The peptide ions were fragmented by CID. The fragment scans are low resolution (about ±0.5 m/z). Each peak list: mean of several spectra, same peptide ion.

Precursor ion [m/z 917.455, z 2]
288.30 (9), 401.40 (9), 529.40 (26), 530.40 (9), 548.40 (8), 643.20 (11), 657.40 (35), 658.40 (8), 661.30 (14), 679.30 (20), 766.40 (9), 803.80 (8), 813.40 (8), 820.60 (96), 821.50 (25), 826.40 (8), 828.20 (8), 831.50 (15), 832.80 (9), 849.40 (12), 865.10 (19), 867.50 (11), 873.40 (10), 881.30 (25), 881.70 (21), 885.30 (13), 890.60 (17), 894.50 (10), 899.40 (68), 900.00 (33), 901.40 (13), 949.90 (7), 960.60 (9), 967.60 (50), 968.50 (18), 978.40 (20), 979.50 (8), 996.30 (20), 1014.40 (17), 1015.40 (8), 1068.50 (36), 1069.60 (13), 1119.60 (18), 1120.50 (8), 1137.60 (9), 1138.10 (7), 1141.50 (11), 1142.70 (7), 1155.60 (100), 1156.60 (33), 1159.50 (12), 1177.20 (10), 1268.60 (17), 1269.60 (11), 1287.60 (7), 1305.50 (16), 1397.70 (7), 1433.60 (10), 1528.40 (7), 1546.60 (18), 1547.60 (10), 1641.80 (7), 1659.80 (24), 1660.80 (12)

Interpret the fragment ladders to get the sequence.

Neutral precursor mass: 1832.895 Da, from m/z 917.455 at charge 2+.

y series | from C-terminus | start H2O + H+ (19.018):
y2 288.30: +269.28 = a mass that would fit L/I + R
y3 401.40: +113.10 = L/I
y4 529.40: +128.00 = K/Q
y5 657.40: +128.00 = K/Q
y6 820.60: +163.20 = Y
y7 967.60: +147.00 = F
y8 1068.50: +100.90 = T
y9 1155.60: +87.10 = S
y10 1268.60: +113.00 = L/I
y11 1397.70: +129.10 = E
The whole peptide (MH+) lies 436.20 above the last y ion, matching an unassigned stretch

b series, read from the N-terminus, starting from a proton (1.007):
b ion 679.30: +678.29 = an unassigned stretch
b ion 766.40: +87.10 = S
b ion 867.50: +101.10 = T
b ion 1014.40: +146.90 = F
b ion 1305.50: +291.10 = a mass that would fit K/Q + Y
b ion 1433.60: +128.10 = K/Q
b ion 1546.60: +113.00 = L/I
How far from the last b ion to MH+ minus water? 269.29 = a mass that would fit L/I + R

So far the sequence reads [436.20 Da]ELSTFY(K/Q)(K/Q)L[269.28 Da], with masses in place of the unread parts. Each L may be isoleucine.

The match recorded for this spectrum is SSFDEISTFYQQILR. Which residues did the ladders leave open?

436.20 = SSFD (calculated 436.159)
269.28 = LR (calculated 269.185)
Whole peptide: calculated 1832.894 Da, measured 1832.895.

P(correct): 0.99
Labelled peaks: 288.30: y2, 401.40: y3, 529.40: y4, 530.40: y4 iso1, 657.40: y5, 658.40: y5 iso1, 661.30: b6-H2O, 679.30: b6, 766.40: b7, 820.60: y6, 821.50: y6 iso1, 849.40: b8-H2O, 865.10: y14-H2O++, 867.50: b8, 967.60: y7, 968.50: y7 iso1, 1014.40: b9, 1015.40: b9 iso1, 1068.50: y8, 1069.60: y8 iso1, 1137.60: y9-H2O, 1155.60: y9, 1156.60: y9 iso1, 1159.50: b10-H2O, 1268.60: y10, 1269.60: y10 iso1, 1287.60: b11-H2O, 1305.50: b11, 1397.70: y11, 1433.60: b12, 1546.60: b13, 1547.60: b13 iso1, 1659.80: y13 or b14